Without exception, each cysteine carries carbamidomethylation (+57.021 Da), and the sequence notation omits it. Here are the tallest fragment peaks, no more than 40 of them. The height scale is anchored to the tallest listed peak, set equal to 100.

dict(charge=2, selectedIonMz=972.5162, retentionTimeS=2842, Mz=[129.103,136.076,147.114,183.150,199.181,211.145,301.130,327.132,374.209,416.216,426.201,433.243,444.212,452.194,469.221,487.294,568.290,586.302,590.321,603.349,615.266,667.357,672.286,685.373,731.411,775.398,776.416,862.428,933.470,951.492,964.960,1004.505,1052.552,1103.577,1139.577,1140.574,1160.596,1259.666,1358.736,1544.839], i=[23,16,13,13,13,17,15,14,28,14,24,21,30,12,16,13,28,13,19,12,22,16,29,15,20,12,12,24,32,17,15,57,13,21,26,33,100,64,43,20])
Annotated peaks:
- 775.40: y7
- 862.43: y8 +S
- 933.47: y9 +A
- 1004.51: y10 +A
- 1103.58: y11 +V
- 1160.60: y12 +G
- 1259.67: y13 +V
- 1358.74: y14 +V
- 1544.84: y16 +SV
- 301.13: b3 +GWG
- 586.30: b6 +VSV
- 685.37: b7 +V
- 469.22: b5-H2O
- 568.29: b6-H2O
- 667.36: b7-H2O
Candidates, best first:
1. GWGVSVVVGVAASGEEIATR | 0.99
Modifications: none | Chemical formula: C85H138N24O28 | Calculated monoisotopic mass: 1943.0112 Da | Precursor error: +3.4 ppm | Organism: Homo sapiens | Measured neutral mass: 1943.018 Da | Residues the ladder does not order: G1-G3, S5-V6, G14-R20

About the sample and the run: Organism: Homo sapiens. Digestion of the proteins employed trypsin. The method of fragmentation was HCD.